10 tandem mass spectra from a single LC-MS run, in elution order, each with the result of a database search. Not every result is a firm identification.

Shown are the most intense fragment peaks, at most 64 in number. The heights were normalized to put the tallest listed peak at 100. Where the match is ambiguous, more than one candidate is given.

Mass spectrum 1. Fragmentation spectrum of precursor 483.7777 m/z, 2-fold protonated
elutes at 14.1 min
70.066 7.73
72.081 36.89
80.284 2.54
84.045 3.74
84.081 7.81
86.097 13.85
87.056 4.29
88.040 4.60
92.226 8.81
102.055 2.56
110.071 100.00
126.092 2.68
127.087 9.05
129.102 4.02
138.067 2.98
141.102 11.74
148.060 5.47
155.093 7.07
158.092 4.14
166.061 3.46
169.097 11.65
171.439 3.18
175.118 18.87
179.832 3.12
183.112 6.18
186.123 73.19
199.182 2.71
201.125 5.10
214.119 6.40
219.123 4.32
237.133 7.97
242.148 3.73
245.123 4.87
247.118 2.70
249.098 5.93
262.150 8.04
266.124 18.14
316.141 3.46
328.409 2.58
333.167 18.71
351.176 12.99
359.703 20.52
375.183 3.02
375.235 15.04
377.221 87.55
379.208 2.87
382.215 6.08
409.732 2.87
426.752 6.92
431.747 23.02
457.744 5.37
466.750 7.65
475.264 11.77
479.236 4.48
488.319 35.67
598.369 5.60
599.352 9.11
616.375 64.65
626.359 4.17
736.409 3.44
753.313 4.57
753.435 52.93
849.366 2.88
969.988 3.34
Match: NVHQLLSR (prob. 99%)
Modifications: none
Cleavage: one end was not made by the enzyme
Assignments:
110.071	immonium H
377.221	y(6)++
186.123	a(2)
616.375	y(5)
753.435	y(6)
72.081	immonium V
488.319	y(4)
175.118	y(1)
333.167	b(3)-H2O
266.124	internal-HQ
375.235	y(3)
86.097	immonium L/I
351.176	b(3)
475.264	prec-NH3++
599.352	y(5)-NH3
262.150	y(2)
237.133	internal-VH
426.752	y(7)++
214.119	b(2)
183.112	internal-LS-H2O
598.369	y(5)-H2O
201.125	internal-LS
245.123	y(2)-NH3
479.236	b(4)
87.056	a(1)
158.092	y(1)-NH3
84.045	immonium Q-NH3
242.148	internal-QL
736.409	y(6)-NH3
379.208	internal-HQL

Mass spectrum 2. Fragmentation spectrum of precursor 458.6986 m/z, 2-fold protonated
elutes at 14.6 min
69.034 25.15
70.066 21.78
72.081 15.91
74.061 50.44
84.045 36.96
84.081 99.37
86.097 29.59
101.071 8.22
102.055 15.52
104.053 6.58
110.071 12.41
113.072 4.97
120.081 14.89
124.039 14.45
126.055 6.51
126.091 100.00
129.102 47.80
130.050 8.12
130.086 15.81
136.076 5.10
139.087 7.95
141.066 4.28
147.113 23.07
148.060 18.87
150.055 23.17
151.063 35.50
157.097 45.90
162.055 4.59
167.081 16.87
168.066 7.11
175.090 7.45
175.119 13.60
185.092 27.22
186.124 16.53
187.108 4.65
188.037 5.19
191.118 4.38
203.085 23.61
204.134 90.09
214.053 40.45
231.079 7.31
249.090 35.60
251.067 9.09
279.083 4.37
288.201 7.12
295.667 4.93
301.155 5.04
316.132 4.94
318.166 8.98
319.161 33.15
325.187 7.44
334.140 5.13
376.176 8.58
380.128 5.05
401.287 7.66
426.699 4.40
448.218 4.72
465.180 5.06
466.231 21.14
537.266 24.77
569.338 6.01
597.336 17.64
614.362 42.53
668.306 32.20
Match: TM(ox)MAFDGK (prob. 99%)
Modifications: oxidation on M2
Cleavage: one end was not made by the enzyme
Assignments:
84.081	immonium K-NH3
204.134	y(2)
74.061	a(1)
129.102	y(1)-H2O
249.090	b(2)
319.161	y(3)
668.306	y(6)
185.092	b(2)-CH4SO
537.266	y(5)
147.113	y(1)
466.231	y(4)
186.124	y(2)-H2O
130.086	y(1)-NH3
120.081	immonium F
231.079	b(2)-H2O
104.053	immonium M
334.140	internal-AFD
465.180	internal-MAFD
380.128	b(3)
316.132	b(3)-CH4SO
448.218	y(4)-H2O
187.108	y(2)-NH3
426.699	prec-CH4SO++

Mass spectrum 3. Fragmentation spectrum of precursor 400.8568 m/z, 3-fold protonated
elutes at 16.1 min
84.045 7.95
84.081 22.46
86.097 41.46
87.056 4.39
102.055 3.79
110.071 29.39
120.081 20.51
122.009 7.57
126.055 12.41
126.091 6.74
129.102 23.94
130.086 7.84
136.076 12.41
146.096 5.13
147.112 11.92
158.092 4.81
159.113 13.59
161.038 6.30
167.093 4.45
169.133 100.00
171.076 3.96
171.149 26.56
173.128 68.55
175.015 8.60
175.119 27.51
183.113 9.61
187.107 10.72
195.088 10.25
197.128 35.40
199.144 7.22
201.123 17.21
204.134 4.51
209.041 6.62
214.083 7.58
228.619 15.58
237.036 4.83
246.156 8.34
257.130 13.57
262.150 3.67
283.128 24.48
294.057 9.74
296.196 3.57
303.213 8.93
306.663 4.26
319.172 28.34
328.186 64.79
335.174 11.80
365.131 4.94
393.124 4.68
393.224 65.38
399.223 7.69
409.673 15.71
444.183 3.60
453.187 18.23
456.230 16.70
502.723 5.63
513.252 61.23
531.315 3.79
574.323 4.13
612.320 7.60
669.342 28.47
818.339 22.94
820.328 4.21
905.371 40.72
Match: PVVSC[+45.9877]GVGHGSR (prob. 90%)
Taxon: Drosophila melanogaster
Assignments:
169.133	a(2)
513.252	y(5)
905.371	y(9)
197.128	b(2)
110.071	immonium H
669.342	y(7)
319.172	y(3)
175.119	y(1)
171.149	internal-VV-CO
818.339	y(8)
453.187	y(9)++
456.230	y(4)
409.673	y(8)++
228.619	y(4)++
159.113	internal-VS-CO
257.130	y(5)++
335.174	y(7)++
187.107	internal-VS
195.088	internal-GH
294.057	internal-SC[+45.9877]G
612.320	y(6)
199.144	internal-VV
209.041	internal-SC[+45.9877]-CO
502.723	y(10)++
237.036	internal-SC[+45.9877]
158.092	y(1)-NH3
393.124	internal-VSC[+45.9877]G
167.093	internal-GH-CO
306.663	y(6)++
262.150	y(2)
444.183	y(9)-H2O++
296.196	b(3)

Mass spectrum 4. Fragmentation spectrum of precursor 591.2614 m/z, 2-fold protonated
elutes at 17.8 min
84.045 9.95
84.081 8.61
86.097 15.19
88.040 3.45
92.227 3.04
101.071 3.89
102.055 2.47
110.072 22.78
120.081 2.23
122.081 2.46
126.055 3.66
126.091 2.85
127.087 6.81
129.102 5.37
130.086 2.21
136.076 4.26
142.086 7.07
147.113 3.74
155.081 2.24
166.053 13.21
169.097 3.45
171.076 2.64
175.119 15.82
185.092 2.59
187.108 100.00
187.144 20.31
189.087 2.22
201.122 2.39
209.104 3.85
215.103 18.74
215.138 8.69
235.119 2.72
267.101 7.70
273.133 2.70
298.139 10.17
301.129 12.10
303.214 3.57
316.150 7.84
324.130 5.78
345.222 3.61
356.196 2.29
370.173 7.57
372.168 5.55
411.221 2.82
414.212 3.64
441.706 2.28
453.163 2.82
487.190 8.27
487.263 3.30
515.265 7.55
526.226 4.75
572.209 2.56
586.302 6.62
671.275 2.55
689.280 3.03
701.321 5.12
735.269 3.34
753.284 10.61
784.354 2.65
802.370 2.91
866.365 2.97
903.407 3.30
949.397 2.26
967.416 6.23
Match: DVTIYHADTM(ox) (prob. 99%)
Modifications: oxidation on M10
Taxon: Drosophila melanogaster
Cleavage: one end was not made by the enzyme
Assignments:
187.108	a(2)
110.072	immonium H
187.144	internal-TI-CO
215.103	b(2)
86.097	immonium L/I
166.053	y(1)
301.129	internal-YH
753.284	y(6)
298.139	b(3)-H2O
215.138	internal-TI
487.190	internal-YHAD
316.150	b(3)
267.101	y(2)
967.416	y(8)
324.130	internal-HAD
372.168	internal-YHA
526.226	y(5)-CH4SO
136.076	immonium Y
209.104	internal-HA
414.212	internal-IYH
88.040	a(1)
735.269	y(6)-H2O
866.365	y(7)
802.370	y(7)-CH4SO
453.163	y(4)
411.221	b(4)-H2O
273.133	internal-YH-CO
572.209	y(5)-H2O
102.055	y(1)-CH4SO
201.122	internal-VT
949.397	y(8)-H2O

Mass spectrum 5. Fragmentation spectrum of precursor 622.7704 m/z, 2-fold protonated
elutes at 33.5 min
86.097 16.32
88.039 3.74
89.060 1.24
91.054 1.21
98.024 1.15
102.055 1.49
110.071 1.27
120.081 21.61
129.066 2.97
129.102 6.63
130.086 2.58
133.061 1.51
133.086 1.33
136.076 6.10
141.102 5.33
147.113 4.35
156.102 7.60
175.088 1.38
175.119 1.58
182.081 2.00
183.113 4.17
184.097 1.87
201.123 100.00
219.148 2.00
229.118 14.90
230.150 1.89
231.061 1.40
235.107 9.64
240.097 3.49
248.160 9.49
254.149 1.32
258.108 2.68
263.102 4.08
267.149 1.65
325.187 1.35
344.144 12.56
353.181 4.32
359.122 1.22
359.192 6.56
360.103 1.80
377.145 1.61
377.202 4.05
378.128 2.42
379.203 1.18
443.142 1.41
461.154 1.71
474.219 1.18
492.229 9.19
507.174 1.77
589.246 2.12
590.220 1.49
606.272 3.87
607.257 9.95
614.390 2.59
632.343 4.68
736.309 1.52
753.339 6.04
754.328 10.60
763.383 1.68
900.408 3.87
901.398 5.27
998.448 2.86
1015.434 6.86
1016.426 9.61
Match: DIDFFN(deam)DETK (prob. 98%)
Modifications: deamidation on N6
Taxon: Drosophila melanogaster
Assignments:
201.123	a(2)
120.081	immonium F
86.097	immonium L/I
229.118	b(2)
344.144	b(3)
754.328	y(6)
607.257	y(5)
235.107	internal-DF-CO
1016.426	y(8)
248.160	y(2)
492.229	y(4)
129.102	y(1)-H2O
359.192	y(3)-H2O
901.398	y(7)
147.113	y(1)
263.102	internal-DF
377.202	y(3)
88.039	a(1)
130.086	y(1)-NH3
378.128	internal-FN(deam)D
589.246	y(5)-H2O
230.150	y(2)-H2O
360.103	internal-N(deam)DE
507.174	internal-FN(deam)DE
461.154	internal-N(deam)DET
736.309	y(6)-H2O
102.055	immonium E
231.061	internal-N(deam)D
474.219	y(4)-H2O

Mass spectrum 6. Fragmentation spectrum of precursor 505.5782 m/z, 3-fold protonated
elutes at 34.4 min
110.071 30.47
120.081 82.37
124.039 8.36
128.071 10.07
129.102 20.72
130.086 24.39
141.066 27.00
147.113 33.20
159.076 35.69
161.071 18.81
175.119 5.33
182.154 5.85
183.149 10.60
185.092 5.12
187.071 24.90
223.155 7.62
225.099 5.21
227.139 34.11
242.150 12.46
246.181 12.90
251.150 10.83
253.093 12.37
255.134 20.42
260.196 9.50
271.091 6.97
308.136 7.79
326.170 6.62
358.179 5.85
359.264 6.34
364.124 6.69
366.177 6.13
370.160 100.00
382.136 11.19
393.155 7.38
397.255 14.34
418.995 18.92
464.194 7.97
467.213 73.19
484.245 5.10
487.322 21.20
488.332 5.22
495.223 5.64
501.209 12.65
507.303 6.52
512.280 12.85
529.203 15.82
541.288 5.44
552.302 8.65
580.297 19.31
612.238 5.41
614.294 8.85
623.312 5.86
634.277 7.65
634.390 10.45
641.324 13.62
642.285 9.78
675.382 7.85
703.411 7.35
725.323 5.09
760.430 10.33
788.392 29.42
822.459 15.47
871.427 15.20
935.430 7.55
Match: (+26)-VEDPLM(ox)FEDHIK (prob. 90%)
Modifications: an acetaldehyde adduct on the N-terminus and oxidation on M6
Taxon: Drosophila melanogaster
Assignments:
370.160	b(3)
120.081	immonium F
467.213	b(4)
227.139	a(2)
147.113	y(1)
110.071	immonium H
788.392	y(6)
130.086	y(1)-NH3
129.102	y(1)-H2O
255.134	b(2)
580.297	b(5)
529.203	internal-FEDH
871.427	y(7)-CH4SO
397.255	y(3)
641.324	y(5)
512.280	y(4)
253.093	internal-DH
382.136	internal-EDH
251.150	internal-HI
260.196	y(2)
552.302	a(5)
223.155	internal-HI-CO
935.430	y(7)
364.124	internal-EDH-H2O
326.170	internal-DPL
366.177	internal-DHI
623.312	y(5)-H2O
358.179	internal-PLM(ox)
225.099	internal-DH-CO
484.245	prec-CH4SO+++

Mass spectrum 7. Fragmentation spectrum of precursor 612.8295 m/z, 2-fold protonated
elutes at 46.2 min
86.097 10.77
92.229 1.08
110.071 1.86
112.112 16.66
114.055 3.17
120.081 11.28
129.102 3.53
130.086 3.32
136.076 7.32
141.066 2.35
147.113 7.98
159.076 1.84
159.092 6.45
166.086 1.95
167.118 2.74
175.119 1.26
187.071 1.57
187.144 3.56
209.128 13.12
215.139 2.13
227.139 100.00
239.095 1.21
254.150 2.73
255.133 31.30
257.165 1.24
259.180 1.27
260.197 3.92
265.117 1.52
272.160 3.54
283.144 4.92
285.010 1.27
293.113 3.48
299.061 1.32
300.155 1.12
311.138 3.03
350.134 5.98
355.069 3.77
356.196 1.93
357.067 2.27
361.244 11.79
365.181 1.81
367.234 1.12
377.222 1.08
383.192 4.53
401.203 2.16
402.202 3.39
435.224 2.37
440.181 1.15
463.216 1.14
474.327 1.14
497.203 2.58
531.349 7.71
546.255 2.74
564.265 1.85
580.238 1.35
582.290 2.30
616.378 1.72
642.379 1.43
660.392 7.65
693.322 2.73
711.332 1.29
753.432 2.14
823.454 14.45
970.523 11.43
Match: (+26)-DLFYEGITIK (prob. 85%)
Modifications: an acetaldehyde adduct on the N-terminus
Taxon: Drosophila melanogaster
Assignments:
227.139	a(2)
255.133	b(2)
823.454	y(7)
361.244	y(3)
970.523	y(8)
120.081	immonium F
86.097	immonium L/I
147.113	y(1)
531.349	y(5)
660.392	y(6)
136.076	immonium Y
350.134	internal-YEG
283.144	internal-FY-CO
260.197	y(2)
187.144	internal-IT-CO
272.160	internal-GIT
129.102	y(1)-H2O
293.113	internal-YE
402.202	b(3)
130.086	y(1)-NH3
114.055	a(1)
311.138	internal-FY
254.150	internal-GIT-H2O
497.203	internal-FYEG
401.203	internal-EGIT
215.139	internal-IT
159.076	internal-EG-CO
187.071	internal-EG
265.117	internal-YE-CO
642.379	y(6)-H2O
440.181	internal-FYE
474.327	y(4)
463.216	internal-YEGI
300.155	internal-EGI

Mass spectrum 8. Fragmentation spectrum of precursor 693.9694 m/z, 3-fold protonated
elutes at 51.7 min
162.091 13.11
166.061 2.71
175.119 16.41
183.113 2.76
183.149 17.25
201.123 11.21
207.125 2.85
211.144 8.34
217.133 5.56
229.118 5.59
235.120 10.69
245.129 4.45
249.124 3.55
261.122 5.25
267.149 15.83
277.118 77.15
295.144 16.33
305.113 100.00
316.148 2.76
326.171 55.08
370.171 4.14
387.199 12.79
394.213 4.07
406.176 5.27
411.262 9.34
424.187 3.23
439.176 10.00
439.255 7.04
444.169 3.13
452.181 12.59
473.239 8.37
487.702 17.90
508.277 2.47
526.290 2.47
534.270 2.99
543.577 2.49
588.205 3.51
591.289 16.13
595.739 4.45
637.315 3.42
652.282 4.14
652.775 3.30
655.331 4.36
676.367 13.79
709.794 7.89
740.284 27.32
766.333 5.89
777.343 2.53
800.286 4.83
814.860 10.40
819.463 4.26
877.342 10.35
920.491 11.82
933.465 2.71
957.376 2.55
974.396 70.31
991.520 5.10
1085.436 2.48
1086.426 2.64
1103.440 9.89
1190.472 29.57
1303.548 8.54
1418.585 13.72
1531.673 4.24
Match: [+26.0157]-YDFPLDISEPHC[+45.9877]GFPDR (prob. 40%)
Assignments:
305.113	b(2)
277.118	a(2)
974.396	y(8)
326.171	internal-PLD
1190.472	y(10)
740.284	y(6)
487.702	y(8)++
183.149	internal-PL-CO
175.119	y(1)
591.289	y(5)
1418.585	y(12)
162.091	a(1)
387.199	y(3)
452.181	b(3)
201.123	internal-IS
235.120	internal-PH
814.860	y(14)++
877.342	y(7)
439.176	y(7)++
1103.440	y(9)
1303.548	y(11)
473.239	internal-DFPL
211.144	internal-PL
709.794	y(12)++
439.255	internal-PLDI
766.333	y(13)++
229.118	internal-LD
217.133	internal-FP-CO
245.129	internal-FP
595.739	y(10)++
655.331	internal-PLDISE
1531.673	y(13)
652.282	y(11)++
370.171	y(3)-NH3
588.205	internal-PHC[+45.9877]GF
424.187	a(3)
534.270	y(4)
207.125	internal-PH-CO
316.148	internal-DIS
183.113	internal-IS-H2O
957.376	y(8)-NH3
777.343	b(6)
543.577	y(14)+++
1085.436	y(9)-H2O
526.290	internal-PLDIS

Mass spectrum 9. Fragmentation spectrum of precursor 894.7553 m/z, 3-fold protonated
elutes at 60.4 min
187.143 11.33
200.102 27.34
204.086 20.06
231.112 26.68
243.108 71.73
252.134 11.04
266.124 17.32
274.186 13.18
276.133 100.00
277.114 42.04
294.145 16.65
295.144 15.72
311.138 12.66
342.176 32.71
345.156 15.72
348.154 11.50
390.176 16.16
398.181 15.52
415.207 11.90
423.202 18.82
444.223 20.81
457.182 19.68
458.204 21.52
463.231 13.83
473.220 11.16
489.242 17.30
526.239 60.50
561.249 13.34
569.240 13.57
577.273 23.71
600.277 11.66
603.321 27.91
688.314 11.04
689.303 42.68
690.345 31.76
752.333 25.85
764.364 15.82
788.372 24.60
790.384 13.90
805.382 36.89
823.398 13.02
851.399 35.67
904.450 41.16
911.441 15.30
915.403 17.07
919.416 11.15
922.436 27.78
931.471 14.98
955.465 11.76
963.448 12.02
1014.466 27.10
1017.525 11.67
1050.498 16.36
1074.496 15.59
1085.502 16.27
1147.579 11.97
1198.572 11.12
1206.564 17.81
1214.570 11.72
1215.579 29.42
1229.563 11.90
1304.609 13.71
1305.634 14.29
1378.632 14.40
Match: GGQVFQFFYMVYPYHQPEVAQF (prob. 99%)
Modifications: none
Taxon: Drosophila melanogaster
Cleavage: one end was not made by the enzyme
Assignments:
276.133	y(2)-H2O
243.108	b(3)
526.239	internal-PYHQ
277.114	y(2)-NH3
342.176	b(4)
690.345	y(6)
1215.579	y(10)
752.333	internal-PYHQPE
458.204	internal-FFY
423.202	internal-FQF
489.242	b(5)
294.145	y(2)
764.364	b(7)
1074.496	b(9)
398.181	internal-PYH
911.441	b(8)
1378.632	y(11)
1304.609	b(11)
955.465	y(8)
600.277	b(6)-NH3
348.154	y(3)-NH3
1198.572	y(10)-NH3

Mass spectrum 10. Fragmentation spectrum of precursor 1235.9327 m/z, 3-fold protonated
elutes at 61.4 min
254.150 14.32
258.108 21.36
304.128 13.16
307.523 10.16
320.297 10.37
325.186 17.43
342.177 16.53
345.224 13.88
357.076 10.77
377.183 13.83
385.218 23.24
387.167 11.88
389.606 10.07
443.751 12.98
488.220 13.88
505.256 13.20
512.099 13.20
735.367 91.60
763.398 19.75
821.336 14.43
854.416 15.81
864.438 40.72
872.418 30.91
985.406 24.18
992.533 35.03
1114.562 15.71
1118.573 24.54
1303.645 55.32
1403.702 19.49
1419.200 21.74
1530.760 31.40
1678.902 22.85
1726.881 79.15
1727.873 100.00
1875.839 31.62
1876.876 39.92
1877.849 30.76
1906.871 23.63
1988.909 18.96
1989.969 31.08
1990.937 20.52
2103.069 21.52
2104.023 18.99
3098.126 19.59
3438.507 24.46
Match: TSSSSFTSAEIQVNYLLC[+45.9877]PVGAVGQFVHPFDQTK selected as M+2 (prob. 60%)
Assignments:
1727.873	y(16) M+1
735.367	y(6)
1726.881	y(16)
1303.645	y(11)
1530.760	y(14)
872.418	y(7)
1118.573	y(9)
985.406	b(10)
258.108	b(3)-H2O
325.186	internal-PVGA
342.177	internal-QVN
854.416	y(7)-H2O
254.150	internal-PVG
377.183	internal-VNY

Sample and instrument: The sample analysed here came from Drosophila melanogaster. Peptides were generated by digestion with trypsin. Tandem mass spectra were obtained on Q Exactive by means of HCD fragmentation.